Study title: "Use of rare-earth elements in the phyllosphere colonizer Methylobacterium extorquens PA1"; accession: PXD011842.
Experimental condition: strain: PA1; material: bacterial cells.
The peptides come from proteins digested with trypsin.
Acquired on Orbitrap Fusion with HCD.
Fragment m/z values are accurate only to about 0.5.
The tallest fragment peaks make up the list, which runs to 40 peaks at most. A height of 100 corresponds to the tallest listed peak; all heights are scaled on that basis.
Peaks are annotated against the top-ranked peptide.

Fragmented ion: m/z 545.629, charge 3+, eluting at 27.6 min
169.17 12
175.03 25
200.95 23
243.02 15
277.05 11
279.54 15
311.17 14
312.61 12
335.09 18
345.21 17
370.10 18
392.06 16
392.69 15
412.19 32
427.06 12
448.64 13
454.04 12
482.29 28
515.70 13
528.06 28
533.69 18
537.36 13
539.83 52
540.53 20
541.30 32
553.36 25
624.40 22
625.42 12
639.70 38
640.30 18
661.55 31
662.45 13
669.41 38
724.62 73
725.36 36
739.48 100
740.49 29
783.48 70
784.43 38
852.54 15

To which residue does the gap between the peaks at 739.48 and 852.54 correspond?
The distance between the peaks is 113.06, which fits the residue mass of leucine or isoleucine (L/I), 113.08.

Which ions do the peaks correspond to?
175.03 y1 +R
345.21 y3 +GL
482.29 y4 +H
553.36 y5 +A
624.40 y6 +A
739.48 y7 +D
370.10 y7^2
852.54 y8 +I
427.06 y8^2
412.19 b4
541.30 b5 +E
669.41 b6 +Q
783.48 b7 +N
392.69 b7^2
448.64 b8^2 +I
539.83 parent-H2O^3
740.49 y7+i
784.43 b7+i

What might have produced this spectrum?
RLAAEQNIDAAHGLR
ID confidence: 0.99

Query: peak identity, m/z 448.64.
Identity of m/z 448.64: b8^2 - the first 8 residues (RLAAEQNI), charge 2+.

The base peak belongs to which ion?
m/z: 739.48 | Ion: y7 | Description: the last 7 residues (DAAHGLR), charge 1+

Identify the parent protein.
Hopanoid biosynthesis-associated RND transporter HpnN (BK022_15480, A0A1S1P2Q0), residues 236 to 250 (not unique: other genes encoding it, 1).